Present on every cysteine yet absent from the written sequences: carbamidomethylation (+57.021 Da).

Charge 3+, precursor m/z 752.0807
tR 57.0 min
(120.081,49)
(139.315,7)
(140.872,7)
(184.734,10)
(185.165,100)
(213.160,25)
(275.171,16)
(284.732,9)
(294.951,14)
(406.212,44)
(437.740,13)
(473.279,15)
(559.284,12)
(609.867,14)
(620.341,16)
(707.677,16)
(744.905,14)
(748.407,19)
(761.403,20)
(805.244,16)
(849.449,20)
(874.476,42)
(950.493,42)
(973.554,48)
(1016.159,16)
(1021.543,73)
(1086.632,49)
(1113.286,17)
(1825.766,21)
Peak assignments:
ion	m/z
F immonium	120.08
a2	185.17
b2	213.16
y2	275.17
y3	406.21
b7++	437.74
y5	620.34
b13-H2O++	744.91
y6	748.41
b6	761.40
y7	849.45
b7	874.48
y8	950.49
b8	973.55
y9	1021.54
b9	1086.63
Candidates, best first:
#1 LVNDYRLVLFATTQTIMQK	near certain, 99%
Elemental formula: C102H168N26O29S; Mass error: +0.5 ppm; Intensity explained: 77%; Species: Homo sapiens; Precursor neutral mass: 2253.220 Da; Residues the ladder does not order: L1-V2, N3-R6, T15-I16, Q18-K19

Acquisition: This one is from Homo sapiens. Protein digestion was performed with trypsin. The technique used to fragment the peptides was HCD.